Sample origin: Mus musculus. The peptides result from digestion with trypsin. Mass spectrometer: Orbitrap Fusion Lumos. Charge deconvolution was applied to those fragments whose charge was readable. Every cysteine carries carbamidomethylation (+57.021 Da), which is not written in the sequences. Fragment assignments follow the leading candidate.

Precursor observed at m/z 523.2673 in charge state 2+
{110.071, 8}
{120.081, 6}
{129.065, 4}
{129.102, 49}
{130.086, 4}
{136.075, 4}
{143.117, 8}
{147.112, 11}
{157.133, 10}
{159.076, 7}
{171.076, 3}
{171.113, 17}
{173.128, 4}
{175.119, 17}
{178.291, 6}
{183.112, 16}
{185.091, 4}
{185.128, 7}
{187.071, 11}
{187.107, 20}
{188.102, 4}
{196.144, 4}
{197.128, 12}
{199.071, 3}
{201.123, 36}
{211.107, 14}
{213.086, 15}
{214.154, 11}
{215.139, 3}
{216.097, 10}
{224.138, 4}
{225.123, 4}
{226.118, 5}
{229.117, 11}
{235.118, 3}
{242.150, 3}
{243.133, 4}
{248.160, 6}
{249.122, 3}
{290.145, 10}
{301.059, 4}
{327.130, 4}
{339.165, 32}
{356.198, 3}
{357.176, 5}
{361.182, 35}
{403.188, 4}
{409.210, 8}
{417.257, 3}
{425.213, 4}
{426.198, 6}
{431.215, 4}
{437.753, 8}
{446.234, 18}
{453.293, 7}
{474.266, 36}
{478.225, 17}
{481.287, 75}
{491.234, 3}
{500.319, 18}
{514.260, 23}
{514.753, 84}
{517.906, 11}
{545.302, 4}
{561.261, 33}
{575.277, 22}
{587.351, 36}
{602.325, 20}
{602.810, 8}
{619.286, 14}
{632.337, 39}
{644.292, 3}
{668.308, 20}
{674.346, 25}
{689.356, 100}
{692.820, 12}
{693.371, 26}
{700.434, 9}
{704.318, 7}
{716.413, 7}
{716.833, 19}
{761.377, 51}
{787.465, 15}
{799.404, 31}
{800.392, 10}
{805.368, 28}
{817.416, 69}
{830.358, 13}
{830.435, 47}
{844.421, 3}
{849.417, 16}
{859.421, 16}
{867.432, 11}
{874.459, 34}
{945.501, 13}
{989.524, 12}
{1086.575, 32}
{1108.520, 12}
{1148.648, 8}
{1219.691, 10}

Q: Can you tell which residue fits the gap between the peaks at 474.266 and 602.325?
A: A difference of 128.059 is observed; it matches glutamine (Q), residue mass 128.059.

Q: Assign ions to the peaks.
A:
y6+: 689.356
precursor-NH3++: 514.753
y7+: 817.416
a2+: 201.123
y4+: 474.266
y3+: 361.182
b3-H2O+: 339.165
y7-H2O+: 799.404
precursor-H2O++: 514.260
y5+: 602.325
y1+: 175.119
b2-H2O+: 211.107
b2+: 229.117
y7-NH3+: 800.392
y2+: 290.145
y7++: 409.210
b4-H2O+: 426.198
b3+: 357.176

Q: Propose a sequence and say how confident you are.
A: EVQSQLADR [near certain, 99%]

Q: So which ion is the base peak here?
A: For m/z 689.356, the assignment is y6+: the last 6 residues (SQLADR), charge 1+.